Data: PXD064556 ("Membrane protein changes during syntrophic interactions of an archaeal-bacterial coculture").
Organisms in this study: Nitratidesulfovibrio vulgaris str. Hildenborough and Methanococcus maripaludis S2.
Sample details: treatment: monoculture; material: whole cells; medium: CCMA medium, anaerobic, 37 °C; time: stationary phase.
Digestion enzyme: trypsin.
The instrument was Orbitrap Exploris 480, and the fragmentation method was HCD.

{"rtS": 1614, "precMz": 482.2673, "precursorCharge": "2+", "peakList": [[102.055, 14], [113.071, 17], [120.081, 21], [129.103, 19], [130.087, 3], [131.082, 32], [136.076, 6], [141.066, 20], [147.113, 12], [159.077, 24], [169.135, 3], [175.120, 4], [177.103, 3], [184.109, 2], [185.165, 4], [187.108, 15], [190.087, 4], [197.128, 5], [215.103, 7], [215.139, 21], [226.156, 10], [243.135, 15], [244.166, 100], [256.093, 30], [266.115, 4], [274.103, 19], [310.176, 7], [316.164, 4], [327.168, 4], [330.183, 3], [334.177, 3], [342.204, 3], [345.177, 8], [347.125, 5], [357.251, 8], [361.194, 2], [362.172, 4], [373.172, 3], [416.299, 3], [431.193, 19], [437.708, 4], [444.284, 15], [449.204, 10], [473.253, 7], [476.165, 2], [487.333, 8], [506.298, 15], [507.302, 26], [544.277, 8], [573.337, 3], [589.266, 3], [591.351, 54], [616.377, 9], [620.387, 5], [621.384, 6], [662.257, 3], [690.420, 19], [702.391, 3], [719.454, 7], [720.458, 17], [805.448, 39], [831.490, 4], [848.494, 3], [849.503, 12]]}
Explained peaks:
y1 147.113
y2 244.166
y3 357.251
y4 444.284
y5 591.351
y6 690.420
y7 805.448
b2 159.077
b3 274.103
b4 373.172
y1-H2O 129.103
y1-NH3 130.087
y2-H2O 226.156
y5-H2O 573.337
b2-H2O 141.066
b3-H2O 256.093
b6-H2O 589.266
a2 131.082
a4 345.177
prec-H2O++ 473.253
int(DV-CO) 187.108
int(DV) 215.103
int(VFS-H2O) 316.164
int(VFS) 334.177
int(DVF) 362.172
int(DVFS) 449.204
Imm-F 120.081
Match: GTDVFSIPK
Certainty: 0.90
Theoretical neutral mass: 962.5073 Da
Mass error: +13.2 ppm
Cleavages seen: 7 of 8
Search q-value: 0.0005
Protein: Putative transcriptional regulatory protein MMP0086 (MMP0086, Q6M132)
Residues: 71-79
Protein's organism: Methanococcus maripaludis
Order taken from the database: G1-T2